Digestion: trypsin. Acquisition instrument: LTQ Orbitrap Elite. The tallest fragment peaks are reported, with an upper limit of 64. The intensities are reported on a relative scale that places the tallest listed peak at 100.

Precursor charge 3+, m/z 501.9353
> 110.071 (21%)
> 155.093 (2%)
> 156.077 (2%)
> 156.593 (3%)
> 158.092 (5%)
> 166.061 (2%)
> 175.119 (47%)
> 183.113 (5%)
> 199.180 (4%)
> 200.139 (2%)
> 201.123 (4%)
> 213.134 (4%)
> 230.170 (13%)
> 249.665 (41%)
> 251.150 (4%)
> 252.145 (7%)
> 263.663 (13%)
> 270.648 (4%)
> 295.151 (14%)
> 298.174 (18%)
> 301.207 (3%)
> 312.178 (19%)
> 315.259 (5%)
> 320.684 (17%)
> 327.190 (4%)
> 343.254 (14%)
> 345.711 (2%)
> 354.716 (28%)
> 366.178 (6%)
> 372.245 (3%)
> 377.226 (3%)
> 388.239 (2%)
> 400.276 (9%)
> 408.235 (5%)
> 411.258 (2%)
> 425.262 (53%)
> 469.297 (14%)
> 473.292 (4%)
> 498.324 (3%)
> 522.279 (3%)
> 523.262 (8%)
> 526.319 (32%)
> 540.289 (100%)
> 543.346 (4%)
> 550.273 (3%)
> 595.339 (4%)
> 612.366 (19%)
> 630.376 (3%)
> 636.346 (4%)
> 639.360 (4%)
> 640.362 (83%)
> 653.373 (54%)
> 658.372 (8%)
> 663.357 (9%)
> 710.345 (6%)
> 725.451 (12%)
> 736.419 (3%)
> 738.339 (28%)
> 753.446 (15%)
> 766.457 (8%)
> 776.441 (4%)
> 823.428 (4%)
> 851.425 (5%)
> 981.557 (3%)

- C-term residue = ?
  R = arginine.

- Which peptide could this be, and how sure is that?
  (tmt)-LGS(ph)GNLLDLHR, probability 99%

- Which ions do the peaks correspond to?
  imm H	110.071
y2++	156.593
y1-NH3	158.092
y1	175.119
y3++	213.134
tag ion	230.170
int LH	251.150
y4++	270.648
y2-NH3	295.151
y2	312.178
a1	315.259
y5++	327.190
b1	343.254
int DLH	366.178
b2	400.276
y3-NH3	408.235
y3	425.262
b3-H3PO4	469.297
y4-H2O	522.279
y4-NH3	523.262
b4-H3PO4	526.319
y4	540.289
y5-NH3	636.346
b5-H3PO4	640.362
y5	653.373
a5	710.345
b5	738.339
b6-H3PO4	753.446
y6	766.457
a6	823.428
b6	851.425
b8-H3PO4	981.557

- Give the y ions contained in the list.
  y1, y2, y3, y4, y5 and y6.

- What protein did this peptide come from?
  5-azacytidine induced gene 1 (Predicted), isoform CRA_a (Cep131, A6HLA8), residues 302 to 312.